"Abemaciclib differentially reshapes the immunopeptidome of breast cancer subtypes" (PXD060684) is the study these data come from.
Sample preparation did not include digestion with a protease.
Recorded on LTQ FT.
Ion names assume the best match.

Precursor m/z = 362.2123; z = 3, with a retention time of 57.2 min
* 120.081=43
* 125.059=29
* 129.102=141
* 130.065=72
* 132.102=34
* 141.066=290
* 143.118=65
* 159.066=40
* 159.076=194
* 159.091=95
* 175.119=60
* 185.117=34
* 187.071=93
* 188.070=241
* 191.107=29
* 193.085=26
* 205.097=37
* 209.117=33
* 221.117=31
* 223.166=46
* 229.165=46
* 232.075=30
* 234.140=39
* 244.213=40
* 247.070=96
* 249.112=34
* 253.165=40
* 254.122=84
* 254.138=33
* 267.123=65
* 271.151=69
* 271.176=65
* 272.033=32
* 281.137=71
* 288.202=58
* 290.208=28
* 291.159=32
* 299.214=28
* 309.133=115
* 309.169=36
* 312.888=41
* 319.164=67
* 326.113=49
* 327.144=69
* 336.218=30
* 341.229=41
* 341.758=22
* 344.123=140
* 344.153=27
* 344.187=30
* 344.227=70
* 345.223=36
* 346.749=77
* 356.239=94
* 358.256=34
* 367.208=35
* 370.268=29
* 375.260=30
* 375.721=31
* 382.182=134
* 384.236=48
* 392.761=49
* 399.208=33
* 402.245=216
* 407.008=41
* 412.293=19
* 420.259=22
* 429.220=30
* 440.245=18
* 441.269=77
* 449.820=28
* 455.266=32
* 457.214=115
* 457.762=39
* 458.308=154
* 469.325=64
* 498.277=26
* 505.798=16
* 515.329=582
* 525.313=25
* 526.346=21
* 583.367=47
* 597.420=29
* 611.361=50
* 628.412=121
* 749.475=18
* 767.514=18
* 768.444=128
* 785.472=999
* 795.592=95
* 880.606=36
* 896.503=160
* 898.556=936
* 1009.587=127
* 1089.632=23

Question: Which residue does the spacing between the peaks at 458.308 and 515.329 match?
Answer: It works out to 57.021, which fits glycine (G) (residue mass 57.021).

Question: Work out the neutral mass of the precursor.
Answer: Neutral mass = 3 × (m/z − 1.00728) = 1083.615 Da.

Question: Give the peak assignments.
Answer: 132.102 = y1 | 288.202 = y2 | 458.308 = y4 | 515.329 = y5 | 628.412 = y6 | 392.761 = y7²⁺ | 898.556 = y8 | 187.071 = b2 | 457.214 = b4 | 271.176 = y2-NH3 | 441.269 = y8-NH3²⁺ | 1009.587 = y9-H2O | 159.076 = a2 | 429.220 = a4 | 384.236 = int(NRI)

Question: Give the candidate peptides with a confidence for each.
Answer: GENRIGGIRL, probability 0.99
Probable second peptide in the scan: RLAKKLLGW, charge 3, m/z 362.24; its peaks: 205.097 = y1 | 341.229 = b3 | 469.325 = b4 | 597.420 = b5 | 880.606 = b8